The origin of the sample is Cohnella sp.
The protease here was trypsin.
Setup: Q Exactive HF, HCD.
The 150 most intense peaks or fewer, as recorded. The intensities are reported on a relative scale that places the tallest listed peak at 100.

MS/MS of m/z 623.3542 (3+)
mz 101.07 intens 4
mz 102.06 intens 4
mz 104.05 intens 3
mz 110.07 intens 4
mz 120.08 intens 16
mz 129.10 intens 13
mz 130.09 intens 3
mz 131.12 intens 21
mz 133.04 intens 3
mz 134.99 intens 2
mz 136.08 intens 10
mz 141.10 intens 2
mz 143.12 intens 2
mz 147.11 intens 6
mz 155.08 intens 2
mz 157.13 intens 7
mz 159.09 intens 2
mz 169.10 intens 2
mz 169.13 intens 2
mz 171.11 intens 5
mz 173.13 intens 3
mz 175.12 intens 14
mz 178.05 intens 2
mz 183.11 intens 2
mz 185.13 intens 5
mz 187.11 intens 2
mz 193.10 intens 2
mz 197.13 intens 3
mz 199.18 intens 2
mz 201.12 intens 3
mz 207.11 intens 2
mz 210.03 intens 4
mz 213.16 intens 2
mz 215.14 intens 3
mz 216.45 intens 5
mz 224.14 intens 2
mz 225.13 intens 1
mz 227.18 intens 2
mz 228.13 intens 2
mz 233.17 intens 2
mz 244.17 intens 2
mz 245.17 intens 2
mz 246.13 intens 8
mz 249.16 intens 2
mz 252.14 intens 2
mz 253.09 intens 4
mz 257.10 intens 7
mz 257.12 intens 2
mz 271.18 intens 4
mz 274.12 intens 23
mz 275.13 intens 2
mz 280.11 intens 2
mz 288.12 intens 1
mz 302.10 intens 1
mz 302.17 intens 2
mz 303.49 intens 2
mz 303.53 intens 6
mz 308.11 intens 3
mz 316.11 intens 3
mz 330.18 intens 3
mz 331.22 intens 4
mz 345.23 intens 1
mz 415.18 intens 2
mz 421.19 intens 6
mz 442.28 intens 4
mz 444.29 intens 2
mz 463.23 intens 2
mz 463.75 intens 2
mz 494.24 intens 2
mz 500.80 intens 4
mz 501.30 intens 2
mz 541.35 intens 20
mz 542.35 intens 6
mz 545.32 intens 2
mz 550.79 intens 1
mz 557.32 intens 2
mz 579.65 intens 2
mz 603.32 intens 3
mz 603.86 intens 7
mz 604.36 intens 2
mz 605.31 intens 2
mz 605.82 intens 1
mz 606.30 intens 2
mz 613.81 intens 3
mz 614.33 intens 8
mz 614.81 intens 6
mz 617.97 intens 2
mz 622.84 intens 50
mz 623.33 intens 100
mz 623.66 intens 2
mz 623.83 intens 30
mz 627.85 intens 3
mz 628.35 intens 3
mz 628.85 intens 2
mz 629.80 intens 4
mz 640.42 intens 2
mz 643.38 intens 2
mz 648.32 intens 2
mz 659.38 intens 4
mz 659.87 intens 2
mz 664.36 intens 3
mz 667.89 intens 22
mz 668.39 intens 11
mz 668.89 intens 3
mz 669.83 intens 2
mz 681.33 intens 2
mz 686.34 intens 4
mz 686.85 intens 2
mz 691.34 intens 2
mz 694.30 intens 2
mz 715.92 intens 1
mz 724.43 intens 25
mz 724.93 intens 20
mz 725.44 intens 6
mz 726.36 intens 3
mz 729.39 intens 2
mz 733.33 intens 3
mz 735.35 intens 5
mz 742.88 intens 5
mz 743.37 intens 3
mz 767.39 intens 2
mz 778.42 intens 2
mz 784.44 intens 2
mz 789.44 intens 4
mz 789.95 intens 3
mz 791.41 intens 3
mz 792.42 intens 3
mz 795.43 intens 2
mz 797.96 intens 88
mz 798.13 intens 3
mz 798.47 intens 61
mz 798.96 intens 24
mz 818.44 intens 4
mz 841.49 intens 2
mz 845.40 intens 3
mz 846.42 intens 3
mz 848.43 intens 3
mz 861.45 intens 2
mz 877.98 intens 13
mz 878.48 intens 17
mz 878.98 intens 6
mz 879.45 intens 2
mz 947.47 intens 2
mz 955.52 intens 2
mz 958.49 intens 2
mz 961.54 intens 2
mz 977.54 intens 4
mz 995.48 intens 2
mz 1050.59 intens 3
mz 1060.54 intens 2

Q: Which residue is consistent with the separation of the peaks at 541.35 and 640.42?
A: Observed 99.07, residue mass 99.07, matched to valine (V).

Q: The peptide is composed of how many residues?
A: 16 residues in total.

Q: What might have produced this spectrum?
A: LC[Carbamidomethyl]FLQRPGQQVPVAVR
Posterior probability: 99%

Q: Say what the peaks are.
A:
101.07  imm Q
120.08  imm F
133.04  imm C(cam)
143.12  internal-VA-CO
155.08  internal-PG
169.13  internal-VP-CO
171.11  internal-VA
175.12  y1
197.13  internal-VP
228.13  internal-QV
246.13  a2
257.12  internal-QQ
271.18  y5(2+)
274.12  b2
275.13  b2 13C
280.11  internal-C[Carbamidomethyl]F-CO
308.11  internal-C[Carbamidomethyl]F
345.23  y3
421.19  b3
444.29  y4
541.35  y5
542.35  y5 13C
545.32  internal-FLQR
550.79  b9(2+)
603.86  y11(2+)
604.36  y11(2+) 13C
606.30  b10-NH3(2+)
614.81  b10(2+)
640.42  y6
664.36  b11(2+)
667.89  y12(2+)
668.39  y12(2+) 13C
668.89  y12(2+) 13C2
715.92  y13-NH3(2+)
724.43  y13(2+)
724.93  y13(2+) 13C
725.44  y13(2+) 13C2
797.96  y14(2+)
798.47  y14(2+) 13C
798.96  y14(2+) 13C2
818.44  b6
877.98  y15(2+)
878.48  y15(2+) 13C
878.98  y15(2+) 13C2

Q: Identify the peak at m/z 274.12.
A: The ion b2 accounts for m/z 274.12: the first 2 residues (LC), charge 1+.

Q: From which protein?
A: catalase (DFP98_13060, A0A3D9IFL3, Cohnella phaseoli), residues 89 to 104.